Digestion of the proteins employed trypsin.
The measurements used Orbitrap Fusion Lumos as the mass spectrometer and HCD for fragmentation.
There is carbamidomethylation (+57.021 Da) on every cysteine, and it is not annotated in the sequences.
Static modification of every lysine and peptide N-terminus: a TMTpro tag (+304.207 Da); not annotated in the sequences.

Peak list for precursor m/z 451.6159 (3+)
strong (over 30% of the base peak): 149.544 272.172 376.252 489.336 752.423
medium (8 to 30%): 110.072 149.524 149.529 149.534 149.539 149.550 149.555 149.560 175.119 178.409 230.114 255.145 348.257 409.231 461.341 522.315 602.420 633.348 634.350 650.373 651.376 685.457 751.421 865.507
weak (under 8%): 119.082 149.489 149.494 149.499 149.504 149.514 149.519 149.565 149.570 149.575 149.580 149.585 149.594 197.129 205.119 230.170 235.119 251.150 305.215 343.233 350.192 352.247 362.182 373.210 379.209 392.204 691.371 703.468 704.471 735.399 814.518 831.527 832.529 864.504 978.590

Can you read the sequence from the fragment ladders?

From precursor m/z 451.6159 and charge 3+, the neutral mass comes to 1351.826 Da.

Reading from the C-terminal end, the y series starts at water plus a proton (19.018):
y1 175.119: +156.101 = R
y2 272.172: +97.053 = P
y3 409.231: +137.059 = H
y4 522.315: +113.084 = L/I
y5 650.373: +128.058 = Q
y6 751.421: +101.048 = T
y7 864.504: +113.083 = L/I
Last y ion to MH+: 488.33 = possibly A + L/I, after taking off the terminal +304.21

Series: b; read from: N-terminus; start: a proton (1.007):
b1 376.252: +375.245 = A with the terminal +304.21
b2 489.336: +113.084 = L/I
b3 602.420: +113.084 = L/I
b4 703.468: +101.048 = T
b5 831.527: +128.059 = Q

This spectrum was matched to AILTQLHPR, which has a computed mass of 1351.826 Da. Telling L from I takes more than these masses.

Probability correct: 0.99
Ion assignments: 489.336 [b2], 376.252 [b1], 272.172 [y2], 602.420 [b3], 409.231 [y3], 522.315 [y4], 175.119 [y1], 110.072 [H immonium], 650.373 [y5], 751.421 [y6], 255.145 [y2-NH3], 461.341 [a2], 348.257 [a1], 230.114 [internal TQ], 633.348 [y5-NH3], 685.457 [b4-H2O], 703.468 [b4], 305.215 [cleaved tag], 205.119 [y3²⁺], 251.150 [internal LH], 392.204 [y3-NH3], 235.119 [internal HP], 379.209 [internal QLH], 864.504 [y7], 831.527 [b5]